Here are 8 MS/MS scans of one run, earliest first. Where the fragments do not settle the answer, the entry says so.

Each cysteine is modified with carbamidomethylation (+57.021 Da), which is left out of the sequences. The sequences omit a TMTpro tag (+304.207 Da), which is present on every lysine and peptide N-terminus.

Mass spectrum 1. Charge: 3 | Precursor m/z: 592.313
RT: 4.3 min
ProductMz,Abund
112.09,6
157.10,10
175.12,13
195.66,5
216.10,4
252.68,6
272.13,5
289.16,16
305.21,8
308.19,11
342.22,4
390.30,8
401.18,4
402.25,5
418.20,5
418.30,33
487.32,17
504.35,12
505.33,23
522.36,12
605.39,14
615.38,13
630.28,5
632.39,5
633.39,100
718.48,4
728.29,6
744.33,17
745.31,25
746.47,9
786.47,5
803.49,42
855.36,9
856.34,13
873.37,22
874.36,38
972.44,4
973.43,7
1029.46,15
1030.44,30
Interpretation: LSQIGVENT[-18.0106]EENR
Chance of being right: 0.60
Not ruled out: LSQIGVENTE[-18.0106]ENR 0.25
Measured neutral mass: 1773.917 Da
Interpreted peaks, assuming the first:
b3	633.39
b5	803.49
b1	418.30
b2	505.33
y7	873.37
b2-18	487.32
y6	744.33
y2	289.16
y9	1029.46
a3	605.39
b3-18	615.38
y7-17	856.34
y1	175.12
GV internal	157.10
b4	746.47
y7-18	855.36
a1	390.30
tag ion	305.21
immonium R-17	112.09
y3	418.20
b5-17	786.47
y2-17	272.13
y5	630.28
y3-17	401.18
a4	718.48
y8	972.44
SQ internal	216.10

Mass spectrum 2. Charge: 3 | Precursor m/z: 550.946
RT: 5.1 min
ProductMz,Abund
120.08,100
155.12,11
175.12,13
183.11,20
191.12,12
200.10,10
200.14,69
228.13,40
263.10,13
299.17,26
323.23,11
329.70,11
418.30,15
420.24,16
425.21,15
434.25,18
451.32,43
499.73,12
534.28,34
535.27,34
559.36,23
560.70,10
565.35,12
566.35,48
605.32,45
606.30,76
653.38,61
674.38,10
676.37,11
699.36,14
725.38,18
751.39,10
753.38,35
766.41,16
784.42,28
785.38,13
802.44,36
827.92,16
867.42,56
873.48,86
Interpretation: DN[+0.9840]AFNMSDK
Chance of being right: 0.95
Not ruled out: n/a
Measured neutral mass: 1649.816 Da
Interpreted peaks:
immonium F	120.08
b3	606.30
y3	653.38
b5	867.42
y2	566.35
y1	451.32
b4	753.38
b2	535.27
y4	784.42
a4	725.38
b1	420.24
y4-18	766.41

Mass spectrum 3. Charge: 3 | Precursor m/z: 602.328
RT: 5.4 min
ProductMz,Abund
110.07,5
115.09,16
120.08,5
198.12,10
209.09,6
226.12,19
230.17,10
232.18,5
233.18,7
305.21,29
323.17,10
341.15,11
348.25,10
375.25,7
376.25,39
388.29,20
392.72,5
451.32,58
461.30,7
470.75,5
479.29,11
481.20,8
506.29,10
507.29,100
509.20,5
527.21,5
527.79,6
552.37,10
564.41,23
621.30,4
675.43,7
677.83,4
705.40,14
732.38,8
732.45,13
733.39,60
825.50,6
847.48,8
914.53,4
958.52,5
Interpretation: AMPEPQDGE[-18.0106]LK
Chance of being right: 0.85
Not ruled out: n/a
Measured neutral mass: 1803.962 Da
Interpreted peaks:
b2	507.29
b4	733.39
y1	451.32
b1	376.25
tag ion	305.21
y2	564.41
PQ internal	226.12
y4	732.45
PQD internal	341.15
a2	479.29
a1	348.25
PQ-28 internal	198.12
y5	847.48
y3	675.43
y7-18^2+	527.79
y6-17	958.52

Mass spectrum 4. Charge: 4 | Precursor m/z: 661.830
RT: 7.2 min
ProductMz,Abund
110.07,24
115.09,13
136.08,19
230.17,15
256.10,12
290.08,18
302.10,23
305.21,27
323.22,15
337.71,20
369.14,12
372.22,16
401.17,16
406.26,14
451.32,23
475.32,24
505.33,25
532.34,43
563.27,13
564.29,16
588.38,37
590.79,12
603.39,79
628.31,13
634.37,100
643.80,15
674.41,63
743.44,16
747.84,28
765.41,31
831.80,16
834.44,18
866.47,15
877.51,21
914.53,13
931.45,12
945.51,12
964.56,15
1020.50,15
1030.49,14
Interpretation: GLGAACEVAQQEMEYDHK
Chance of being right: 0.99
Not ruled out: n/a
Measured neutral mass: 2643.291 Da
Interpreted peaks:
b4	603.39
b5	674.41
b3	532.34
y2	588.38
y9-17^2+	747.84
tag ion	305.21
b2	475.32
immonium H	110.07
y1	451.32
immonium Y	136.08
CE internal	290.08
b6	834.44
y4	866.47
y7^2+	628.31

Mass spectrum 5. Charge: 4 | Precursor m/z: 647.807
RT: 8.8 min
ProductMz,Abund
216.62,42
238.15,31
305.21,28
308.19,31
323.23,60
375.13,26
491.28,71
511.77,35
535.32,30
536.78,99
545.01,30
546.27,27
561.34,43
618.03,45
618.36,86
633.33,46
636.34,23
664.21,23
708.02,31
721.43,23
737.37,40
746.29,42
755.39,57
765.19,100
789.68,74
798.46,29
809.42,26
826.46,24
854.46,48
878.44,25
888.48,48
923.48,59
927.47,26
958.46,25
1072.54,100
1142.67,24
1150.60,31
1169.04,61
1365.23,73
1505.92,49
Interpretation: EGYTVCVDCQPPAMN[+0.9840]SVSLR
Chance of being right: 0.60
Not ruled out: n/a
Measured neutral mass: 2587.199 Da
Interpreted peaks:
y10	1072.54
y10^2+	536.78
b2	491.28
b4	755.39
b5	854.46
y5	561.34
b4-18	737.37
tag ion	305.21
y9-17	958.46
y8	878.44
a5	826.46

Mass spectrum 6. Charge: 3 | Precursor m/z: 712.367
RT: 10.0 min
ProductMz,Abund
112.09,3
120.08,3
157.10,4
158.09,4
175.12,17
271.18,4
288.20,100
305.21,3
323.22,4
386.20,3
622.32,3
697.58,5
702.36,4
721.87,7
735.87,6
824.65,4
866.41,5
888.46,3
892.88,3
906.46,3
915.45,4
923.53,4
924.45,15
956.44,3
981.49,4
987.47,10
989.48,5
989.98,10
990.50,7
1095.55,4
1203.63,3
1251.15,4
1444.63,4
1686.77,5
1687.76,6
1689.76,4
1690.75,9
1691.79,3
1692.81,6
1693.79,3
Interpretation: VQSGSESVIQEYVDLR + a sodium ion in place of a proton (+21.982 Da) (site open)
Chance of being right: 0.40
Not ruled out: n/a
Measured neutral mass: 2134.079 Da
Interpreted peaks:
y2	288.20
y1	175.12
y15^2+	866.41
y1-17	158.09
y2-17	271.18
tag ion	305.21
y10^2+	622.32
immonium R-17	112.09
y3-17	386.20

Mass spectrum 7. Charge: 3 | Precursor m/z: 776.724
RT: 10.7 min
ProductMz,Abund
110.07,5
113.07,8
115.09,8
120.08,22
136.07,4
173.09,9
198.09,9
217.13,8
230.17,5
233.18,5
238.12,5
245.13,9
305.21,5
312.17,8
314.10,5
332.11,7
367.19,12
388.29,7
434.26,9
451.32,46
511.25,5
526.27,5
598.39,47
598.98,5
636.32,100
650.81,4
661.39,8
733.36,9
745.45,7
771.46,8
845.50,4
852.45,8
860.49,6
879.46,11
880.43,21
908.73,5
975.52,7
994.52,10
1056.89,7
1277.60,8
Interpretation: ESDPFRGSATDDFFK via the M+1 peak
Chance of being right: 0.90
Not ruled out: n/a
Measured neutral mass: 2327.150 Da (M+1 peak)
Interpreted peaks:
b3	636.32
y2	598.39
y1	451.32
immonium F	120.08
b5	880.43
b1	434.26
b4	733.36
PF internal	245.13
AT internal	173.09
PF-28 internal	217.13
a5	852.45
TDD internal	332.11
y5	975.52
y3	745.45
y4	860.49
TDD-18 internal	314.10
tag ion	305.21

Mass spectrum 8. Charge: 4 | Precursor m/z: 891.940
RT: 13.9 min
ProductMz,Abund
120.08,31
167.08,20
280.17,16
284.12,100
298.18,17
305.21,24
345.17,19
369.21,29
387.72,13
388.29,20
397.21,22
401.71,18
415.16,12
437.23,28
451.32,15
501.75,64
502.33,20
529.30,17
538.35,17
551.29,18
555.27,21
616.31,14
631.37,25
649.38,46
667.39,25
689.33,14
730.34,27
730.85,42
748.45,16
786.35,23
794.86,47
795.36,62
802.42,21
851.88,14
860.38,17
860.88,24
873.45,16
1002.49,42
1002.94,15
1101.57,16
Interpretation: SHCIAEVENDEMPADLPSLAADFVE[-18.0106]SK
Chance of being right: 0.80
Not ruled out: n/a
Measured neutral mass: 3563.731 Da
Interpreted peaks:
PAD internal	284.12
b6^2+	501.75
b11^2+ isotope	795.36
b11^2+	794.86
y3	649.38
b10^2+ isotope	730.85
b6	1002.49
immonium F	120.08
PSLA internal	369.21
b5^2+	437.23
b10^2+	730.34
y3-18	631.37
b12^2+ isotope	860.88
tag ion	305.21
b11-17^2+	786.35
PADL internal	397.21
b4	802.42
PSLAAD internal	555.27
b3^2+	345.17
b7^2+	551.29
b4^2+	401.71
LPS internal	298.18
y2	538.35
b2	529.30
b12^2+	860.38
b7	1101.57
y4	748.45
LPS-18 internal	280.17
b5	873.45
y1	451.32
b3	689.33
b12-17^2+	851.88
MPAD internal	415.16

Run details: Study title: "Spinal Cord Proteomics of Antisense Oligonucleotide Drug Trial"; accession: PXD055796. Species sampled: Homo sapiens. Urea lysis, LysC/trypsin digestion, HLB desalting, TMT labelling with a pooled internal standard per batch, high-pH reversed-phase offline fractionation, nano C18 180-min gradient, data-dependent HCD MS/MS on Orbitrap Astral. Proteins were cut into peptides with trypsin. Instrument: Orbitrap Astral (fragmentation by HCD).